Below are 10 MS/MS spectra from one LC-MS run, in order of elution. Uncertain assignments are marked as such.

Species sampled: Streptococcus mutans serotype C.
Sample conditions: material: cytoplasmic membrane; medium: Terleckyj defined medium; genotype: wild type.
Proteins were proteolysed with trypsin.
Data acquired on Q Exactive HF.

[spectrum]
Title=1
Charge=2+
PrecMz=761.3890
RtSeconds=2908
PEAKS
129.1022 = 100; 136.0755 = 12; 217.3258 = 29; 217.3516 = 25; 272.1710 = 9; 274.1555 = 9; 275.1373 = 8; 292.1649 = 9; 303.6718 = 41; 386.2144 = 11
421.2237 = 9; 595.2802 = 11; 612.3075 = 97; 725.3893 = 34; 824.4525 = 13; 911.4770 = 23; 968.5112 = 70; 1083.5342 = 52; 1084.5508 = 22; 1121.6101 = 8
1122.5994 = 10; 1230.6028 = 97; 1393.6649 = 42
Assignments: 272.17 (y2 +PR), 386.21 (y3 +N), 612.31 (y5 +PE), 725.39 (y6 +I), 824.45 (y7 +V), 911.48 (y8 +S), 968.51 (y9 +G), 1083.53 (y10 +D), 1230.60 (y11 +F), 1393.66 (y12 +Y), 292.16 (b2 +KY), 595.28 (y5-NH3), 274.16 (b2-H2O), 275.14 (b2-NH3), 421.22 (b3-H2O), 136.08 (imm. Y)
Proposed peptides: {"KYFDGSVIPENPR": "99%"}
Mods: none | Share of listed intensity explained: 68%

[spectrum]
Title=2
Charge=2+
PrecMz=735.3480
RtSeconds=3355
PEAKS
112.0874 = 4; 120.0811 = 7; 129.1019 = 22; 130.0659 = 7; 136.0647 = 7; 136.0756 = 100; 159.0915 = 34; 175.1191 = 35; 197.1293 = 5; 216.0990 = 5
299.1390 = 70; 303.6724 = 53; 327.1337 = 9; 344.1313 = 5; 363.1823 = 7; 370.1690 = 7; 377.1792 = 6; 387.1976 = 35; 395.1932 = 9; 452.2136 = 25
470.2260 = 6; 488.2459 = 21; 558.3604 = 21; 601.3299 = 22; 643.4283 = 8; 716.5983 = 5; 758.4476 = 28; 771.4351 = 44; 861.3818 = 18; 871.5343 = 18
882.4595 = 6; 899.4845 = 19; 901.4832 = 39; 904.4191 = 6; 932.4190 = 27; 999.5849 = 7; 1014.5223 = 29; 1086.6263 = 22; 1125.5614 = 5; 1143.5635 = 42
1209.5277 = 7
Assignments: 175.12 (y1 +R), 387.20 (y3 +PD), 488.25 (y4 +T), 601.33 (y5 +L), 771.44 (y7 +GL), 1014.52 (y9 +DQ), 1143.56 (y10 +E), 327.13 (b2 +YY), 370.17 (y3-NH3), 882.46 (y8-NH3), 1125.56 (y10-H2O), 299.14 (a2), 112.09 (imm. R-NH3), 136.08 (imm. Y)
Proposed peptides: {"YYEDQGLLTPDR": "99%"}
Mods: none | Share of listed intensity explained: 50%
Further peaks fit a co-eluting peptide: SRMQTQEAWSQIDVQLKR, 3+, precursor 735.38. Ions: 643.43 (y5), 758.45 (y6), 861.38 (b7), 871.53 (y7), 932.42 (b8), 1086.63 (y9)

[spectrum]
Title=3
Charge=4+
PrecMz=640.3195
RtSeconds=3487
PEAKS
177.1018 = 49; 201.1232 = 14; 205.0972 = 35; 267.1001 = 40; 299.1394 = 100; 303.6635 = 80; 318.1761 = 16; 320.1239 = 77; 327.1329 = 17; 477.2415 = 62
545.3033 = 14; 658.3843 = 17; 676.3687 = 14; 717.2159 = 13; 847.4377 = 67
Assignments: 318.18 (y3 +NGK), 545.30 (y5 +NI), 658.38 (y6 +L), 327.13 (b2 +YY), 299.14 (a2)
Proposed peptides: {"YYYYKEDGTLQKNYALNINGK": "60%", "anything else": "40%"}

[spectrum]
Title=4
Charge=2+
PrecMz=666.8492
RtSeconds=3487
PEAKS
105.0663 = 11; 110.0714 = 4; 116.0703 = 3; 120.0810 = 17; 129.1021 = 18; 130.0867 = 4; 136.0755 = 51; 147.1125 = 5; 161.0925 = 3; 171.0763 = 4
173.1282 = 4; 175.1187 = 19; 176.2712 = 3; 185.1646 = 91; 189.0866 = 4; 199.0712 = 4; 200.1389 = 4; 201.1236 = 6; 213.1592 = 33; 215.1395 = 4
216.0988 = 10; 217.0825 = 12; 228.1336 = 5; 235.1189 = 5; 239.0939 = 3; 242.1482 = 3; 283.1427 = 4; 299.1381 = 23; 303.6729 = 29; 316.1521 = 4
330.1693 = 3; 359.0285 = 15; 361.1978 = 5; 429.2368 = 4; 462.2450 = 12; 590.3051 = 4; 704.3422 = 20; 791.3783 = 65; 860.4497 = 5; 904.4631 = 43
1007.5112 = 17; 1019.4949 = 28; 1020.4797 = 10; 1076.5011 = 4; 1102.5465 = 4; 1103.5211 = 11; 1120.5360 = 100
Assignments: 175.12 (y1 +R), 361.20 (y2 +W), 462.25 (y3 +T), 590.31 (y4 +Q), 704.34 (y5 +N), 791.38 (y6 +S), 904.46 (y7 +L), 1019.49 (y8 +D), 1120.54 (y9 +T), 213.16 (b2 +LV), 429.24 (b4 +TD), 185.16 (a2), 173.13 (VT-CO internal), 189.09 (TD-CO internal), 199.07 (TD-H2O internal), 201.12 (VT internal), 217.08 (TD internal), 316.15 (VTD internal)
Proposed peptides: {"LVTDLSNQTWR": "99%"}
Mods: none | Share of listed intensity explained: 62%

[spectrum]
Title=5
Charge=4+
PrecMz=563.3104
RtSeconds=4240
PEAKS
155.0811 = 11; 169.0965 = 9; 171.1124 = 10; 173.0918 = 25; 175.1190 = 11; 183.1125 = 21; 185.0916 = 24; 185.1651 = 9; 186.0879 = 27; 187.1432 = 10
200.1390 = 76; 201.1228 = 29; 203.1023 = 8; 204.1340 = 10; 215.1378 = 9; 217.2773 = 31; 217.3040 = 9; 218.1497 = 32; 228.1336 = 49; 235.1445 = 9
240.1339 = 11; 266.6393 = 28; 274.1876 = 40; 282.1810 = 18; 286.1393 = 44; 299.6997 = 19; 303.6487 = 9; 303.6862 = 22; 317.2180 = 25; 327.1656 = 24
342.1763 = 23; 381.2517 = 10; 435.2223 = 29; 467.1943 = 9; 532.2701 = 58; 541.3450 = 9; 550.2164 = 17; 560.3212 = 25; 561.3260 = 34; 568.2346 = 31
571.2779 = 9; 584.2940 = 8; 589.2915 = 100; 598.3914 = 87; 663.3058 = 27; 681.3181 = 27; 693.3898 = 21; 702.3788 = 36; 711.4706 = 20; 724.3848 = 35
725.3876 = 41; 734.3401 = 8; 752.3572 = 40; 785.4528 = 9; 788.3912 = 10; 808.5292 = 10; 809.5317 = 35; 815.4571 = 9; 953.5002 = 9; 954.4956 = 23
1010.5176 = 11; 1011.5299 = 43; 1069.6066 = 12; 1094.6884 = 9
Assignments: 218.15 (y2 +AK), 317.22 (y3 +V), 598.39 (y6 +PAI), 299.70 (y6++), 711.47 (y7 +I), 693.39 (y13++), 785.45 (y15++ +AL), 568.23 (b5), 681.32 (b6 +I), 752.36 (b7 +A), 200.14 (y2-H2O), 201.12 (y2-NH3), 663.31 (b6-H2O), 734.34 (b7-H2O), 173.09 (a2), 282.18 (IPA internal), 381.25 (PAIV internal)
Proposed peptides: {"AEEHTIALGQMTEKIPAIVAK": "90%"}
Mods: none | Share of listed intensity explained: 33%

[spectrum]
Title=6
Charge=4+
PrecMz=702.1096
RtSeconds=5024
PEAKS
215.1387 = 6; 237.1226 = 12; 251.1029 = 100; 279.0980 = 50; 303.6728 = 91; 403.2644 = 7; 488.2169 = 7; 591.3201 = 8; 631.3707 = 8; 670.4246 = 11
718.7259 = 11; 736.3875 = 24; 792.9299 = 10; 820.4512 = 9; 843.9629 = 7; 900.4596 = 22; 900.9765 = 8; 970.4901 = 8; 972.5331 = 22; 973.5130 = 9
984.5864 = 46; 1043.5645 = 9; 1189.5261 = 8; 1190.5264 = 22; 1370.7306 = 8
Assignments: 403.26 (y4), 631.37 (y6 +VE), 984.59 (y9 +PKQ), 1370.73 (y13), 736.39 (y14++ +T), 792.93 (y15++ +L), 279.10 (b2 +DY), 591.32 (y11-NH3++), 251.10 (a2), 215.14 (TL internal)
Proposed peptides: {"DYISANGWVNTLTGDDVPKQVEAGKK": "90%"}
Mods: none | Share of listed intensity explained: 51%

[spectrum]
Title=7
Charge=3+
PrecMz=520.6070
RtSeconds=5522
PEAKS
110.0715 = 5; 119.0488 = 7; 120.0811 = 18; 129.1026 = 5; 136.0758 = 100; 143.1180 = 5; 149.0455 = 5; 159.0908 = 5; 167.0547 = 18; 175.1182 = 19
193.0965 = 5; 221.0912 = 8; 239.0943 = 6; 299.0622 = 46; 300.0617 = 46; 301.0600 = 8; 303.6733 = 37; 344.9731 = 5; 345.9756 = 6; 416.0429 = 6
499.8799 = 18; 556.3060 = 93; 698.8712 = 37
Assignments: 175.12 (y1 +R), 556.31 (y8++), 698.87 (y11++ +GLD), 221.09 (b2 +YG), 193.10 (a2), 136.08 (imm. Y)
Proposed peptides: {"YGLDPLRYYLMR": "90%"}
Mods: none | Share of listed intensity explained: 51%

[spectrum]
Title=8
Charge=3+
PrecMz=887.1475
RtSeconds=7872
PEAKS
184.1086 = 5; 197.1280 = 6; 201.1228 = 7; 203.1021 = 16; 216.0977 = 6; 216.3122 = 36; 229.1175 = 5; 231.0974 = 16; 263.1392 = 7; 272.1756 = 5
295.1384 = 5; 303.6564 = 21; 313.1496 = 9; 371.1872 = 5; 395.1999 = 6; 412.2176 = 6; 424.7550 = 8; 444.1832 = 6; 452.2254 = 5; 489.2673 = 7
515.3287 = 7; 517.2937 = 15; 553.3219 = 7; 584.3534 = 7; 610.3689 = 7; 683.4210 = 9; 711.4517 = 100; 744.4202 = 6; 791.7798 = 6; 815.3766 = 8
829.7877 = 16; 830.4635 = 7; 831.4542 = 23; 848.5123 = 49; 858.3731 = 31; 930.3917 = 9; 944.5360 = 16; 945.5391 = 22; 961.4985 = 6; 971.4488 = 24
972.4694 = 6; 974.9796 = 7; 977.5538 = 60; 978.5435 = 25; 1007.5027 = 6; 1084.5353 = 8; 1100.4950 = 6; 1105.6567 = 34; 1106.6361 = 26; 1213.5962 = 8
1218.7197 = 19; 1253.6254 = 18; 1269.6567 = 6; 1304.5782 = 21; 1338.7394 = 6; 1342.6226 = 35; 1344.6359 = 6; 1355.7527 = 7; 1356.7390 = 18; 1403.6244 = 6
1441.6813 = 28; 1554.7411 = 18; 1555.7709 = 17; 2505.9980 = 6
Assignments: 515.33 (y4), 711.45 (y6 +PV), 848.51 (y7 +H), 424.76 (y7++), 977.55 (y8 +E), 1105.66 (y9 +K), 553.32 (y9++), 1218.72 (y10 +I), 829.79 (y20+++), 444.18 (b4), 858.37 (b7 +IWD), 971.45 (b8 +I), 1084.54 (b9 +L), 1213.60 (b10 +E), 1342.62 (b11 +E), 1441.68 (b12 +V), 974.98 (b16++), 197.13 (PV internal), 201.12 (DI-CO internal), 229.12 (DI internal), 395.20 (KEH internal)
Proposed peptides: {"GDDRIWDILEEVIKEHPVLLNR": "99%"}
Mods: none | Share of listed intensity explained: 49%
Further peaks fit a co-eluting peptide: TEYSFDSGSTNLPSQVLSAALNLDK, 3+, precursor 886.43. Ions: 231.10 (b2), 489.27 (y4), 744.42 (y7), 831.45 (y8), 944.54 (y9), 1355.75 (y13)

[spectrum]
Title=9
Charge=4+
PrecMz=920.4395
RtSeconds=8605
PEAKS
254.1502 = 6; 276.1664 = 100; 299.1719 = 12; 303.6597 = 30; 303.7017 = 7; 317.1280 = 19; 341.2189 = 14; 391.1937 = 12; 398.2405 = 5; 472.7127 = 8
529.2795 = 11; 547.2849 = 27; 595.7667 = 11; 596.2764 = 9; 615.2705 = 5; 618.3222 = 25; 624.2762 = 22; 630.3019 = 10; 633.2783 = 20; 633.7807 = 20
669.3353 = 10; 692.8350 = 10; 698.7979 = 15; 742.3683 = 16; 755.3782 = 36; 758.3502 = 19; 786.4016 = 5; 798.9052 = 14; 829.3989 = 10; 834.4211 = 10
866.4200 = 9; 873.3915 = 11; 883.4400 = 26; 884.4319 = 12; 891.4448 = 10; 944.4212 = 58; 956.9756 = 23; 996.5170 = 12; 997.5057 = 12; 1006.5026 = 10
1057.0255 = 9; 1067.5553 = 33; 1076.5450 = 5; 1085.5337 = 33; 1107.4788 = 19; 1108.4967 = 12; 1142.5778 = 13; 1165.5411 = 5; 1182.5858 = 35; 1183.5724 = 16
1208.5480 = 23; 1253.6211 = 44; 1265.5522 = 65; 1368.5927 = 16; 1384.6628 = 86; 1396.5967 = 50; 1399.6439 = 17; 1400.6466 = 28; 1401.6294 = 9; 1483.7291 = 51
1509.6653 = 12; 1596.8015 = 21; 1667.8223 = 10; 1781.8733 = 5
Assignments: 276.17 (y2 +TR), 391.19 (y3 +D), 547.28 (y5 +GV), 618.32 (y6 +A), 755.38 (y7 +H), 883.44 (y8 +Q), 996.52 (y9 +L), 1067.56 (y10 +A), 1182.59 (y11 +D), 1253.62 (y12 +A), 1384.66 (y13 +M), 692.84 (y13++), 1483.73 (y14 +V), 742.37 (y14++), 1596.80 (y15 +L), 798.91 (y15++), 1667.82 (y16 +A), 834.42 (y16++), 1781.87 (y17 +N), 891.44 (y17++), 956.98 (y18++ +M), 1006.50 (y19++ +V), 1057.03 (y20++ +T), 1085.53 (y21++ +G), 630.30 (b6), 758.35 (b7 +Q), 829.40 (b8 +A), 944.42 (b9 +D), 472.71 (b9++), 1107.48 (b10 +Y), 1208.55 (b11 +T), 1265.55 (b12 +G), 633.28 (b12++), 1396.60 (b13 +M), 698.80 (b13++), 1509.67 (b14 +L), 529.28 (y5-H2O), 866.42 (y8-NH3), 1165.54 (y11-NH3), 997.51 (y19-H2O++), 1076.55 (y21-H2O++), 595.77 (b11-H2O++), 624.28 (b12-H2O++), 1368.59 (a13), 299.17 (VQA internal), 317.13 (MNA internal), 398.24 (NALV internal), 633.78 (b12++ isotope)
Proposed peptides: {"AGMDRVQADYTGMLGTVMNALVMADALQHAGVDTR": "99%"}
Mods: none | Share of listed intensity explained: 84%

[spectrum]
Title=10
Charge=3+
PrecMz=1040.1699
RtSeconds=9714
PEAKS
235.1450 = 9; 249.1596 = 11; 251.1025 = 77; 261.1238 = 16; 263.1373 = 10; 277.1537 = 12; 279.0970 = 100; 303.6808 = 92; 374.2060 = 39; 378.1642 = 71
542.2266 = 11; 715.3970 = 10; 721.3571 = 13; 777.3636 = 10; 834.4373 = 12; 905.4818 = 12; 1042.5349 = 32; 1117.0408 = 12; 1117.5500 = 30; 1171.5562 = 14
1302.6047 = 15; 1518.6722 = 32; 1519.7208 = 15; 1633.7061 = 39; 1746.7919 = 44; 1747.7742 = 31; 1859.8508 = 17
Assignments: 721.36 (y6), 834.44 (y7 +L), 905.48 (y8 +A), 1042.53 (y9 +H), 1171.56 (y10 +E), 1302.60 (y11 +M), 1518.67 (y13 +SE), 1633.71 (y14 +D), 1746.79 (y15 +L), 1859.85 (y16 +I), 1117.04 (y19++ +PYL), 279.10 (b2 +DY), 378.16 (b3 +V), 251.10 (a2), 249.16 (YI-CO internal), 263.14 (YV internal), 277.15 (YI internal), 374.21 (PYL internal), 715.40 (PYLILD internal), 1117.55 (y19++ isotope)
Proposed peptides: {"DYVYIMTPYLILDSEMEHALQFAAER": "90%"}
Mods: none | Share of listed intensity explained: 77%